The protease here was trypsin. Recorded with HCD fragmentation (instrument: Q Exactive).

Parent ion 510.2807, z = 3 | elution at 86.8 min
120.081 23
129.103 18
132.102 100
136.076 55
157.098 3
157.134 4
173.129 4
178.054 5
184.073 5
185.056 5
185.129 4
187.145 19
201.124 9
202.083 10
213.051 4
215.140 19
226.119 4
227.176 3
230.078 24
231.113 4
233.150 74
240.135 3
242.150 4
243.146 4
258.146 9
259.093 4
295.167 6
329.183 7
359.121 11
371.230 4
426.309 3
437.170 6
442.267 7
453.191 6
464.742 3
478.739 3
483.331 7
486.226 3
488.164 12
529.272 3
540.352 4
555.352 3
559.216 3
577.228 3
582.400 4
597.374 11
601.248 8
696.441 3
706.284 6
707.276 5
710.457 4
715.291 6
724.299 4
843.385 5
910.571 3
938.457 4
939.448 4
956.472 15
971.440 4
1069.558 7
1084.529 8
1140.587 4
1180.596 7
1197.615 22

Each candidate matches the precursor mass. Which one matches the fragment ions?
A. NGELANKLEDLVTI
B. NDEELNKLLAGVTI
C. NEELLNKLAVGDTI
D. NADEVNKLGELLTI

B, i.e. NDEELNKLLAGVTI. Per candidate, the matched b and y ions number 4 for A, 13 for B, 3 for C and 2 for D.

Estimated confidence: 99%
Identified fragments:
132.10 y1
233.15 y2
230.08 b2
359.12 b3
488.16 b4
601.25 b5
715.29 b6
843.39 b7
956.47 b8
478.74 b8 2+
1069.56 b9
1140.59 b10
1197.62 b11
215.14 y2-H2O
371.23 y4-H2O
442.27 y5-H2O
555.35 y6-H2O
910.57 y9-H2O
213.05 b2-NH3
938.46 b8-H2O
939.45 b8-NH3
1180.60 b11-NH3
202.08 a2
129.10 internal-GV-CO
157.10 internal-GV
157.13 internal-LA-CO
173.13 internal-VT-CO
185.13 internal-LA
201.12 internal-VT
227.18 internal-LL
240.14 internal-GVT-H2O
242.15 internal-LAG
243.15 internal-NK
258.15 internal-GVT
259.09 internal-EE
329.18 internal-AGVT
426.31 internal-KLLA